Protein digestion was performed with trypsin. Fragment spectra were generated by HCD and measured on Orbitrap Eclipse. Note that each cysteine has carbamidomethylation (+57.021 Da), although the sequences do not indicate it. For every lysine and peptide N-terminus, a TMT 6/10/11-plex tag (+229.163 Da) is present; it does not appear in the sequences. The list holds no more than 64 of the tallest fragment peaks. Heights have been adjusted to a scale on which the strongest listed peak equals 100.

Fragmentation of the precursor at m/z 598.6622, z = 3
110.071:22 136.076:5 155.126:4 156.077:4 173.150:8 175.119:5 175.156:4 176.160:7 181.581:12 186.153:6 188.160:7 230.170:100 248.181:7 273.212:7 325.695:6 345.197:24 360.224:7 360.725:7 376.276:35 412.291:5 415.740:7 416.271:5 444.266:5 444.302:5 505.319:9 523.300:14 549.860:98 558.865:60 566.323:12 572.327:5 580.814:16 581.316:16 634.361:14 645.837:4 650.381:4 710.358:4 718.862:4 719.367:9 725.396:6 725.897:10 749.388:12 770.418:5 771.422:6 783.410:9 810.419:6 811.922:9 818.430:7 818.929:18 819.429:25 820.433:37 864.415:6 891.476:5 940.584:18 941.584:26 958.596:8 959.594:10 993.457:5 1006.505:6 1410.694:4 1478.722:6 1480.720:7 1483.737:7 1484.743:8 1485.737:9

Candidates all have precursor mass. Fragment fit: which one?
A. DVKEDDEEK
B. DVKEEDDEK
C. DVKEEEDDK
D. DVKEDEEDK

Result: A, DVKEDDEEK.

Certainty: firm, 99%
Matched peaks:
230.170,cleaved tag
345.197,b1
376.276,y1
416.271,a2
444.266,b2
505.319,y2
523.300,b5^2
580.814,b6^2
581.316,b6^2 13C
634.361,y3
725.396,y8^2
725.897,y8^2 13C
749.388,y4
864.415,y5
993.457,y6